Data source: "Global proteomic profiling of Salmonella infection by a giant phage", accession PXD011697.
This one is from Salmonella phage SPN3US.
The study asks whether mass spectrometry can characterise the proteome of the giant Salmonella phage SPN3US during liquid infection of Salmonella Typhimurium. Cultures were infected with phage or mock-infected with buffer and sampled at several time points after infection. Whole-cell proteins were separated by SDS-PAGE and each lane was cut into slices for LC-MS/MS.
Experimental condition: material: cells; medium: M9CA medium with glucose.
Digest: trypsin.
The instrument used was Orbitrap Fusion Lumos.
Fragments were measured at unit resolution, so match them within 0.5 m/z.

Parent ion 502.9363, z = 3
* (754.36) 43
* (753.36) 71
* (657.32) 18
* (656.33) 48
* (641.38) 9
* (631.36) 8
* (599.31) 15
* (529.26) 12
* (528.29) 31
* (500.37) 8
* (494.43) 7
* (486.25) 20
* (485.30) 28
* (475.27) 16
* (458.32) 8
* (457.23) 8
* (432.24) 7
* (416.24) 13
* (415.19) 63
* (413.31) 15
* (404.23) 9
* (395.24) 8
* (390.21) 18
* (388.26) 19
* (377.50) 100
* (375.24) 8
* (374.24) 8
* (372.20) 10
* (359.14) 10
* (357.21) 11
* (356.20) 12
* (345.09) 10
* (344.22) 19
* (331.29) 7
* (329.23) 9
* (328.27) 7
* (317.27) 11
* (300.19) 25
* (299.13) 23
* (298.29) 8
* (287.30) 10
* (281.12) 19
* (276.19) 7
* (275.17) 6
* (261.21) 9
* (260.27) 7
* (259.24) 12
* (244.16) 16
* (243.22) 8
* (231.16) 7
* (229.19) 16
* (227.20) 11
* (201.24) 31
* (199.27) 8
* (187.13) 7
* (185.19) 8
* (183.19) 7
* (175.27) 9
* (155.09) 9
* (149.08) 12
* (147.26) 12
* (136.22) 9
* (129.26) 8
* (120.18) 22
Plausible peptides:
  DLDAILIPGGFGYR, 0.99
Modified residues: none | Elemental formula: C70H107N17O20 | Calculated monoisotopic mass: 1505.7878 Da | Neutral mass: 1505.787 Da
Fragment matches:
- imm. F, 120.18
- imm. Y, 136.22
- y1+, 175.27
- a2+, 201.24
- b2+, 229.19
- y5++, 300.19
- b3+, 344.22
- y7++, 377.50
- y3+, 395.24
- b4+, 415.19
- b4+ iso1, 416.24
- b5+, 528.29
- b5+ iso1, 529.26
- y5+, 599.31
- b6+, 641.38
- y6+, 656.33
- y6+ iso1, 657.32
- y7+, 753.36
- y7+ iso1, 754.36